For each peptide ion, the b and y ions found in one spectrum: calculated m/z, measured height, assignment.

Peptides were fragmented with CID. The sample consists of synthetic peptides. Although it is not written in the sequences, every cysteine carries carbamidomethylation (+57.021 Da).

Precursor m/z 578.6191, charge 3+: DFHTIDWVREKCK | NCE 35
251.108 1 [b(4)++]; 263.103 7 [b(2)]; 307.143 4 [y(2)]; 360.695 3 [y(5)++]; 400.162 17 [b(3)]
435.238 3 [y(3)]; 458.203 29 [b(7)++]; 501.209 9 [b(4)]; 503.269 100 [y(7)++]; 507.738 4 [b(8)++]
560.782 56 [y(8)++]; 564.281 9 [y(4)]; 585.788 3 [b(9)++]; 614.293 6 [b(5)]; 617.324 30 [y(9)++]
650.309 9 [b(10)++]; 667.848 61 [y(10)++]; 714.357 13 [b(11)++]; 720.382 6 [y(5)]; 729.320 30 [b(6)]
736.377 50 [y(11)++]; 794.372 24 [b(12)++]; 809.912 1 [y(12)++]; 915.400 4 [b(7)]; 1005.530 1 [y(7)]

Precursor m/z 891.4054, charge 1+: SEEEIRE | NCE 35
304.162 3 [y(2)]; 346.124 6 [b(3)]; 417.246 55 [y(3)]; 475.167 19 [b(4)]; 546.288 39 [y(4)]
588.251 5 [b(5)]; 675.331 100 [y(5)]; 744.352 87 [b(6)]; 804.373 4 [y(6)]

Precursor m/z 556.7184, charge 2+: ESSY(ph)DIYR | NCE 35
175.119 29 [y(1)]; 217.082 4 [b(2)]; 304.114 1 [b(3)]; 338.182 96 [y(2)]; 448.681 100 [y(6)++]
451.266 18 [y(3)]; 492.197 8 [y(7)++]; 547.144 50 [b(4)]; 566.293 29 [y(4)]; 662.171 2 [b(5)]
809.323 17 [y(5)]; 896.355 15 [y(6)]; 938.318 4 [b(7)]